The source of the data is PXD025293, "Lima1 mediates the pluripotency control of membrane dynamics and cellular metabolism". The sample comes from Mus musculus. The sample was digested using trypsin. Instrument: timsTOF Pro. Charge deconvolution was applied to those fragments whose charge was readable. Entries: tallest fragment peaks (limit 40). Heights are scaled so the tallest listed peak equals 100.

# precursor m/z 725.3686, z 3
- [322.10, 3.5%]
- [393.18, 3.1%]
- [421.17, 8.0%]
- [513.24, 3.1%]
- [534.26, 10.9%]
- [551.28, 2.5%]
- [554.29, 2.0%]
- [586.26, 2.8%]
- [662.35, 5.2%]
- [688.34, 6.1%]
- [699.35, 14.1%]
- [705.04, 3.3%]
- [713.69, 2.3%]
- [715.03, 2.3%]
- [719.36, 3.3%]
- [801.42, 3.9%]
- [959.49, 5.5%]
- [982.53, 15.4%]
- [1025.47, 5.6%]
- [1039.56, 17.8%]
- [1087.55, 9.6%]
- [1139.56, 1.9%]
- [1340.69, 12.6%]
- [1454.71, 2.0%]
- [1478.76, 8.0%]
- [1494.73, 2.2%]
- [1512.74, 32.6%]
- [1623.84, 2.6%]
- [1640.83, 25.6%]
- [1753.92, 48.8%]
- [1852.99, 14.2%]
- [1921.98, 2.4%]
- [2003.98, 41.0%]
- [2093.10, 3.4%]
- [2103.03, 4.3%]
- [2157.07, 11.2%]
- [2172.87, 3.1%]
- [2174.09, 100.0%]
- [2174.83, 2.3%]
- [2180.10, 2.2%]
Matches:
1. AVC(triox)VLKGDGPVQGTIHFEQK | fairly high, 85%
PTMs: trioxidation on C3; Calculated monoisotopic mass: 2173.0838 Da; Explained intensity: 75%; Bond coverage: 12 of 19; From protein: Superoxide dismutase [Cu-Zn] (Sod1, P08228); Position in protein: 5-24; Protein's organism: Mus musculus; Observed mass: 2173.084 Da; Residues whose order the peaks leave open: G7-D8, G9-V11, G13-T14, F17-K20
Assignments: b3 = 322.10, a4 = 393.18, b4 = 421.17, b5 = 534.26, y4 = 551.28, b6 = 662.35, y5 = 688.34, y6 = 801.42, y8 = 959.49, b11 = 1087.55, y12 = 1340.69, y14-H2O = 1494.73, y14 = 1512.74, y15 = 1640.83, y16 = 1753.92, y17 = 1852.99, y18 = 2003.98, y19 = 2103.03, precursor = 2174.09